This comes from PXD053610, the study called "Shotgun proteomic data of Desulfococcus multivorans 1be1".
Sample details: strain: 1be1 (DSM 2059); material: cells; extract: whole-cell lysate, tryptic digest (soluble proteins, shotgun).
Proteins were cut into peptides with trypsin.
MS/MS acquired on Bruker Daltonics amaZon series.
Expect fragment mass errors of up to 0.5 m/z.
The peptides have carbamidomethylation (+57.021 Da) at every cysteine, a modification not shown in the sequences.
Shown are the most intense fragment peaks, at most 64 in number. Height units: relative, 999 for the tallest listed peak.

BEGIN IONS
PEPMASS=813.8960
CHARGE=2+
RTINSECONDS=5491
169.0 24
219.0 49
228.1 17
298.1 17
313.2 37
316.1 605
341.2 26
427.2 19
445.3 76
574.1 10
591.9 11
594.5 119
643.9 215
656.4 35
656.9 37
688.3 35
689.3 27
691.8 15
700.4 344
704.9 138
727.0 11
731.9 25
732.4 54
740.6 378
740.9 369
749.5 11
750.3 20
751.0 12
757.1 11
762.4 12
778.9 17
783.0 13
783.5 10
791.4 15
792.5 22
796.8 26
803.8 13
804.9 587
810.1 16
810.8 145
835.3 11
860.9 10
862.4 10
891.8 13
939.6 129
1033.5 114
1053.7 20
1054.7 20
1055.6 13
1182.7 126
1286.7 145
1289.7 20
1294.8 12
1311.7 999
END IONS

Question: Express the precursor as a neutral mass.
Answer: That works out to 1625.777 Da: (m/z − 1.00728) × 2.

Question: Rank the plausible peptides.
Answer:
1. AGVLPRPTFNEEPAE | 0.99

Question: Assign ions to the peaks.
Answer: 1311.7 [b12]; 316.1 [y3]; 804.9 [precursor-H2O 2+]; 740.6 [b14 2+]; 700.4 [y12 2+]; 643.9 [y11 2+]; 1286.7 [y11]; 704.9 [b13 2+]; 939.6 [b9]; 1182.7 [b11]; 594.5 [b6]; 1033.5 [y9]; 445.3 [y4]; 219.0 [y2]; 313.2 [a4]; 688.3 [y6]; 656.4 [b12 2+]; 341.2 [b4]; 792.5 [b8]